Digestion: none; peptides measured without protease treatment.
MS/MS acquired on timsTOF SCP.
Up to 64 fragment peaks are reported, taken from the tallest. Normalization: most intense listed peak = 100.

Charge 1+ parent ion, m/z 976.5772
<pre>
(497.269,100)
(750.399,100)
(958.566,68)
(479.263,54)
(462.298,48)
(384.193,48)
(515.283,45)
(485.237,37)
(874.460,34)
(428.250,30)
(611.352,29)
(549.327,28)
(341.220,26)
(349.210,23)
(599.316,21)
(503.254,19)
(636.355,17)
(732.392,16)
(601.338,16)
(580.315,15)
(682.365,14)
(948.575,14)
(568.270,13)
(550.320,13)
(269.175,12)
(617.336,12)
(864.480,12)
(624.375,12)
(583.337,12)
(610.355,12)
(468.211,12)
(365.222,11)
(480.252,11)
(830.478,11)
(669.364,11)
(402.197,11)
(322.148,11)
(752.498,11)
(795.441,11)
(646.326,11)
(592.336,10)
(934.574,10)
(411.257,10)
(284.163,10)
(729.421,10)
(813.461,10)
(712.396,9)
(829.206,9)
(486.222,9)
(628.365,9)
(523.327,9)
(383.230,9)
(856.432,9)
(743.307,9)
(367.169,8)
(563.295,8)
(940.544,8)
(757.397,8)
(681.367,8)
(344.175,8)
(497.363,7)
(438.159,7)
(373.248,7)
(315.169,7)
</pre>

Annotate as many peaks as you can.
349.210 y3; 462.298 y4; 549.327 y5; 636.355 y6; 750.399 y7; 341.220 b3; 428.250 b4; 515.283 b5; 628.365 b6; 729.421 b7; 830.478 b8; 732.392 y7-H2O; 497.269 b5-H2O; 610.355 b6-H2O; 611.352 b6-NH3; 712.396 b7-NH3; 813.461 b8-NH3; 958.566 prec-H2O; 315.169 int. INS; 402.197 int. INSS

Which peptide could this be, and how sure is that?
IINSSITTK (0.99)

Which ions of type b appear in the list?
b3, b4, b5, b6, b7 and b8.